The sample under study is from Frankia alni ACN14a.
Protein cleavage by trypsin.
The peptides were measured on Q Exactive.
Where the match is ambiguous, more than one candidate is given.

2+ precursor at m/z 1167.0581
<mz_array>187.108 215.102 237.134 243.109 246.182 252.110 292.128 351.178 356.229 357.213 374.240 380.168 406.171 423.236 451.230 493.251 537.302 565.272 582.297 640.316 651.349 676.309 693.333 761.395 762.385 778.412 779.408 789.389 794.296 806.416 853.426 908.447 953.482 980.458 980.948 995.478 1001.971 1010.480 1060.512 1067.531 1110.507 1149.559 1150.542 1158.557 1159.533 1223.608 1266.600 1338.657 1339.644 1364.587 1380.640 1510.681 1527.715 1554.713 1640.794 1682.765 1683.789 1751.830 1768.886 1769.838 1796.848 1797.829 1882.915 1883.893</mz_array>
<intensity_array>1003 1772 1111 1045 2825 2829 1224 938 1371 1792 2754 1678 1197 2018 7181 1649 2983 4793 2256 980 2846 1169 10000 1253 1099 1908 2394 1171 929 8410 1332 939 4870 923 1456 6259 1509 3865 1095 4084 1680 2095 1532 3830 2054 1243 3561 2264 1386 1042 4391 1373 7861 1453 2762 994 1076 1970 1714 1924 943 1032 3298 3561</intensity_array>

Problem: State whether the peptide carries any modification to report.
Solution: No, none.

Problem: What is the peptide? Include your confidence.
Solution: DVVHNQIFNVGDSEQNYQVK - 99%

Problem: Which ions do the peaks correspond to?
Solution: y2 = 246.18, y3 = 374.24, y4 = 537.30, y5 = 651.35, y6 = 779.41, y7 = 908.45, y8 = 995.48, y9 = 1110.51, y11 = 1266.60, y12 = 1380.64, y13 = 1527.72, y14 = 1640.79, y16 = 1882.92, y17^2+ = 1010.48, b2 = 215.10, b4 = 451.23, b5 = 565.27, b6 = 693.33, b7 = 806.42, b8 = 953.48, b9 = 1067.53, b11 = 1223.61, b12 = 1338.66, b14 = 1554.71, b15 = 1682.77, b16 = 1796.85, b17^2+ = 980.46, y3-H2O = 356.23, y3-NH3 = 357.21, y6-NH3 = 762.39, y13-NH3 = 1510.68, y15-NH3 = 1751.83, y17-NH3^2+ = 1001.97, b6-NH3 = 676.31, b7-NH3 = 789.39, b10-NH3 = 1149.56, a2 = 187.11, a4 = 423.24, p-NH3^2+ = 1158.56, int(VH) = 237.13, int(NQ) = 243.11, int(HN) = 252.11, int(YQ) = 292.13, int(VHN) = 351.18, int(HNQ) = 380.17, int(QNY) = 406.17, int(HNQI) = 493.25

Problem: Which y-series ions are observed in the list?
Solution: y2, y3, y4, y5, y6, y7, y8, y9, y11, y12, y13, y14, y16 and y17.

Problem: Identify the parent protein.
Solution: Epimerase/dehydratase (FRAAL6256, Q0RCE6), residues 224 to 243.

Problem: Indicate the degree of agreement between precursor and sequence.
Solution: Referenced to the computed m/z of 1167.0615, the error is -2.9 ppm.

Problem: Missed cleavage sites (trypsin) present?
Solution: Missed cleavages: none.